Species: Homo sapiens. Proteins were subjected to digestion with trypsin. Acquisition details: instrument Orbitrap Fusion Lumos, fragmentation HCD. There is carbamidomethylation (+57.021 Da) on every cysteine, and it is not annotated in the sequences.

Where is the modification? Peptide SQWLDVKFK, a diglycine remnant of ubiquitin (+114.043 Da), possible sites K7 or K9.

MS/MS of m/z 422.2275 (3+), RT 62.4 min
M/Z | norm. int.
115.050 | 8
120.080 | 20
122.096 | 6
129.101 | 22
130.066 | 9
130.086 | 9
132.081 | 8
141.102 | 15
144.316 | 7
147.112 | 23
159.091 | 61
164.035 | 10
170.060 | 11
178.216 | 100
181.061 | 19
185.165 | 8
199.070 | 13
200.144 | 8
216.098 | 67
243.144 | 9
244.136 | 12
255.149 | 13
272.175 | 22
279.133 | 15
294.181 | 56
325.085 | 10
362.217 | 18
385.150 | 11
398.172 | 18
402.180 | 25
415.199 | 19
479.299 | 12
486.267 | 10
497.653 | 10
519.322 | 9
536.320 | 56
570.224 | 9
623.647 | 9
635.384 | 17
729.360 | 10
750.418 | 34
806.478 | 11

A fit to y1 at 147.112 and y2 at 294.181 is obtained with K7 and not with K9. The modification lies on K7, hence SQWLDVK[+114.0429]FK.

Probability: 0.99
Peaks accounted for:
F immonium	120.080
y1-H2O	129.101
y1-NH3	130.086
y1	147.112
W immonium	159.091
b2-NH3	199.070
b2	216.098
y2	294.181
b3-NH3	385.150
b3	402.180
int WLD	415.199
y3	536.320
y4	635.384
b6	729.360
y5	750.418